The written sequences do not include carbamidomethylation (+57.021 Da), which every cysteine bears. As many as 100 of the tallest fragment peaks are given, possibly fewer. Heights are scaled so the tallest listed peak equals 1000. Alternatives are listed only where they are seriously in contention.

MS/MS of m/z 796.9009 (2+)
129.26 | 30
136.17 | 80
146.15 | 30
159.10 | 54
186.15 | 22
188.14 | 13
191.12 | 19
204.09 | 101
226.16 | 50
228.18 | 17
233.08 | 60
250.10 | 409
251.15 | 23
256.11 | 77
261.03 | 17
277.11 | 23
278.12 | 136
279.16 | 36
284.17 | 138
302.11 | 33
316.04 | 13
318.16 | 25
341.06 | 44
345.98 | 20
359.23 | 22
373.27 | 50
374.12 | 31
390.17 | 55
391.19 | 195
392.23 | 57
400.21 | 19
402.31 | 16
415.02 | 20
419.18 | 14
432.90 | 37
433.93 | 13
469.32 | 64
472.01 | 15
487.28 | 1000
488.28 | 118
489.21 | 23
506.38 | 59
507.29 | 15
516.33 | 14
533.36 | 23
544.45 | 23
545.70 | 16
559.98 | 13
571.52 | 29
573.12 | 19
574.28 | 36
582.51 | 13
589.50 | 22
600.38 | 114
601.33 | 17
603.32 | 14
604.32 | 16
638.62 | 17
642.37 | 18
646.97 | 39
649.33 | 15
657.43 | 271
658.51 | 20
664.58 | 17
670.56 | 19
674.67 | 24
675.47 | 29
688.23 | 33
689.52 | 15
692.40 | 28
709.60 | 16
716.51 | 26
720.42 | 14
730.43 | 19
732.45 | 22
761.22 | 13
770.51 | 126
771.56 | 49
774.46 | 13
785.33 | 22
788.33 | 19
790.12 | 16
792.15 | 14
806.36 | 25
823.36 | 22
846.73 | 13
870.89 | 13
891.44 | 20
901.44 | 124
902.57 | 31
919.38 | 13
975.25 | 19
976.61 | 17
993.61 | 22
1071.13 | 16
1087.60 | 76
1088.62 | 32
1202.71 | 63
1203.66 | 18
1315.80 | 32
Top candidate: NYLDWMLGIPWGK, probability 99%
Chemical formula: C77H109N17O18S | Calculated monoisotopic mass: 1591.7857 Da | Matched intensity: 64%
Peaks accounted for:
Y immonium: 136.17
W immonium: 159.10
y2-H2O+: 186.15
y2+: 204.09
a2+: 250.10
b2+: 278.12
y3+: 390.17
b3+: 391.19
b3+ isotope: 392.23
y4-H2O+: 469.32
y4+: 487.28
b4+: 506.38
b4+ isotope: 507.29
y9++: 544.45
y5+: 600.38
y5+ isotope: 601.33
y6+: 657.43
y6+ isotope: 658.51
b5+: 692.40
y7+: 770.51
y7+ isotope: 771.56
b6-NH3+: 806.36
b6+: 823.36
y8+: 901.44
y8+ isotope: 902.57
y9+: 1087.60
y10+: 1202.71
y11+: 1315.80

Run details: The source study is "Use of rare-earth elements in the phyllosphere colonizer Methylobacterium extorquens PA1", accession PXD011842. Sample origin: Methylorubrum extorquens PA1. Proteolytic enzyme: trypsin. Spectra were recorded on Orbitrap Fusion using HCD fragmentation. Fragment tolerance: 0.5 m/z.